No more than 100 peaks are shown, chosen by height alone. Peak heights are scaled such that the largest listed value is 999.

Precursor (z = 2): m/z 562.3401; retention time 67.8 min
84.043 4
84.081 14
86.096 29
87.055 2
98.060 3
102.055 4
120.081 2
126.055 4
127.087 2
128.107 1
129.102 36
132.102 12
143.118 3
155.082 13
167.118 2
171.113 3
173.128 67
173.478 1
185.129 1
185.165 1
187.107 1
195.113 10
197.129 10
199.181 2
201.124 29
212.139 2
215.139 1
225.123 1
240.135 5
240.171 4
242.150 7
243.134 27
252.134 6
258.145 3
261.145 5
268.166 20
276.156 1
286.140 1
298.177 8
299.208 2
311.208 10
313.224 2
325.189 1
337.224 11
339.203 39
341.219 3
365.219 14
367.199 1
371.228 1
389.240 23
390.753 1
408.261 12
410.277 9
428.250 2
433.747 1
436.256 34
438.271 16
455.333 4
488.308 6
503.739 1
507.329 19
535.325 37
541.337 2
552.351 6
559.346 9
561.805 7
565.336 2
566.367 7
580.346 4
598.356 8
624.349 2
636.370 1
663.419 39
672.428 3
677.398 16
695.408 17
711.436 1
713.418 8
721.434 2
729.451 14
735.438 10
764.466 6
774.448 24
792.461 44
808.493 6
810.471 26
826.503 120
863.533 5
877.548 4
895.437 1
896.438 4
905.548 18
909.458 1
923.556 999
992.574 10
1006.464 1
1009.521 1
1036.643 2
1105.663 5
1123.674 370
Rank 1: SLPPGLAVKEL (confident, 99%)
Intensity explained: 84%; Bond coverage: 10 of 10; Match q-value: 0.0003; Protein match: Large ribosomal subunit protein eL38 (RPL38, P63173); Neutral mass: 1122.666 Da; Residues the ladder does not order: none
What each peak is:
923.56: y9
1123.67: precursor
826.50: y8
173.13: a2
339.20: internal-PGLA
535.33: internal-PPGLAV
436.26: internal-PPGLA
86.10: L/I immonium
201.12: b2
243.13: y2-H2O
389.24: y3
268.17: internal-PGL
905.55: y9-H2O
438.27: internal-PGLAV
729.45: y7
365.22: internal-LPPG
84.08: K-NH3 immonium
155.08: internal-PG
132.10: y1
195.11: internal-PP
735.44: b8
992.57: b10
559.35: y5
298.18: b3
242.15: internal-GLA
566.37: internal-PGLAVK
488.31: y4
252.13: internal-PPG
808.49: y8-H2O
240.14: internal-KE-H2O
863.53: b9
261.15: y2
102.06: E immonium
84.04: E-H2O immonium
341.22: internal-GLAV
672.43: y6
171.11: internal-GL
143.12: internal-GL-CO
258.15: internal-KE
428.25: internal-AVKE
541.34: y5-H2O
127.09: internal-PG-CO
565.34: b6
167.12: internal-PP-CO
299.21: internal-AVK
1036.64: y10
711.44: y7-H2O
636.37: b7
185.13: internal-LA
371.23: y3-H2O

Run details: The sample originates from Homo sapiens. Experimental condition: run type: fraction series; strain: SK-N-MC expressing HLA-A*02:01; material: cells; health: Ewing sarcoma; treatment: untreated; extract: HLA class I peptides (bb7.2 immunoprecipitation); fraction: 3. Data were acquired on peptides that had not been treated with a protease. Spectrometer: Orbitrap Fusion.